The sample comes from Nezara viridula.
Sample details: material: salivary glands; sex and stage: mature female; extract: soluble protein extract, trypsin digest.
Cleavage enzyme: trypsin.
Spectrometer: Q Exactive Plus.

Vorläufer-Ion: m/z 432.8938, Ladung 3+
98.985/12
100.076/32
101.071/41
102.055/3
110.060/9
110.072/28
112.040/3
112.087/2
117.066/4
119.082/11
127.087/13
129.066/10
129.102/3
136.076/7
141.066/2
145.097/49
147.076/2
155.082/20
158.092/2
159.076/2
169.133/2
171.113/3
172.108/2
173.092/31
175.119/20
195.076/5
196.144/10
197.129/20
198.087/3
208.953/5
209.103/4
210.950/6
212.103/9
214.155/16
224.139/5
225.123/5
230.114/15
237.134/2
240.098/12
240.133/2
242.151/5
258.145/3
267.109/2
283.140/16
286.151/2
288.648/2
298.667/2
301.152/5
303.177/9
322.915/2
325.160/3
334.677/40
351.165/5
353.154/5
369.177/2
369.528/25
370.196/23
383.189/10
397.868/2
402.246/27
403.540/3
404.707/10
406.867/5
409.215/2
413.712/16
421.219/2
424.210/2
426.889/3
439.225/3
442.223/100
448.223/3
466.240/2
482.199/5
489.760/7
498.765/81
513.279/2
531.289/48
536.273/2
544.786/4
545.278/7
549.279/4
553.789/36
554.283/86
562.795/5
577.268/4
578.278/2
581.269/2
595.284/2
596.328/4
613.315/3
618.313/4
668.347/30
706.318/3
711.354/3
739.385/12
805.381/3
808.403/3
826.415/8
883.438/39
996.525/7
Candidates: {"ATQLGSAHEVQR": "confident, 99%"}
Chemical formula: C53H89N19O19 | Calculated monoisotopic mass: 1295.6582 Da | Mass error: +1.0 ppm | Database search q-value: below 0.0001 | Protein match: Spectrin alpha chain (NEZAVI_LOCUS11186, A0A9P0HHY6) | Protein positions: 1173-1184 | Measured neutral mass: 1295.660 Da | Order not shown by the fragments: none
Annotated peaks:
101.071: immonium Q
102.055: immonium E
110.072: immonium H
112.087: immonium R-NH3
141.066: int. SA-H2O
145.097: a(2)
155.082: b(2)-H2O
158.092: y(1)-NH3
159.076: int. SA
171.113: int. LG
173.092: b(2)
175.119: y(1)
209.103: int. AH
212.103: int. TQ-H2O
214.155: int. QL-CO
230.114: int. TQ
240.133: int. LGS-H2O
242.151: int. QL
258.145: int. LGS
267.109: int. HE
283.140: b(3)-H2O
286.151: y(2)-NH3
301.152: b(3)
303.177: y(2)
334.677: y(5)^2+
353.154: int. GSAH
370.196: y(6)^2+
402.246: y(3)
404.707: y(7)-H2O^2+
409.215: y(11)^3+
413.712: y(7)^2+
426.889: precursor-H2O^3+
442.223: y(8)^2+
489.760: y(9)-H2O^2+
498.765: y(9)^2+
513.279: y(4)-H2O
531.289: y(4)
553.789: y(10)-H2O^2+
554.283: y(10)-NH3^2+
562.795: y(10)^2+
613.315: y(11)^2+
668.347: y(5)
739.385: y(6)
808.403: y(7)-H2O
826.415: y(7)
883.438: y(8)
996.525: y(9)